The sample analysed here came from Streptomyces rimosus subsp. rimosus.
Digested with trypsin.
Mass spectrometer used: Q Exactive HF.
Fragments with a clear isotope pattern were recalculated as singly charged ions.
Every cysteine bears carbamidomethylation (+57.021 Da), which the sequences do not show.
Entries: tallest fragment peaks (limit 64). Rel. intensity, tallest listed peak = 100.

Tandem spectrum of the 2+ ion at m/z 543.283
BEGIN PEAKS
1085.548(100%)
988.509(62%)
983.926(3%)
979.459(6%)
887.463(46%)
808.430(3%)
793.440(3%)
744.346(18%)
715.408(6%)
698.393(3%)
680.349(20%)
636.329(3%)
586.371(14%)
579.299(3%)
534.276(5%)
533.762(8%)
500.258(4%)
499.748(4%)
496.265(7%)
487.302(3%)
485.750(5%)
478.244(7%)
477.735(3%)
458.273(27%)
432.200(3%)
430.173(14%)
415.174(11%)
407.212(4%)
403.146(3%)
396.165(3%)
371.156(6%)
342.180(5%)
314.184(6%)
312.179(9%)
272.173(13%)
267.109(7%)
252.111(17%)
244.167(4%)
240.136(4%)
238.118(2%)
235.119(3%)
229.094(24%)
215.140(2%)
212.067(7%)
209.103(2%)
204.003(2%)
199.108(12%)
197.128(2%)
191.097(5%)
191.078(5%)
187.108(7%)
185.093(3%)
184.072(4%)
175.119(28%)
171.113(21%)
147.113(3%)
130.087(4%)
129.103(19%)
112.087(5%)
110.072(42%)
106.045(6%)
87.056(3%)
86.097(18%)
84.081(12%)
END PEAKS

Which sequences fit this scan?
PTGDEKPSVR
Match confidence: firm, 99%
Also possible: -

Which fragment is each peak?
- 175.12: y1+ +R
- 458.27: y4+ +PSV
- 586.37: y5+ +K
- 715.41: y6+ +E
- 887.46: y8+ +GD
- 988.51: y9+ +T
- 199.11: b2+ +PT
- 371.16: b4+ +GD
- 698.39: y6-NH3+
- 407.21: y7-NH3++
- 485.75: y9-H2O++
- 238.12: b3-H2O+
- 171.11: a2+
- 534.28: p-H2O++
- 403.15: internal TGDE
- 84.08: imm(K-NH3)
- 112.09: imm(R-NH3)

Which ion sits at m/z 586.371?
It is y5+ at m/z 586.371: the last 5 residues (KPSVR), charge 1+.

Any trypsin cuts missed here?
Count: 0.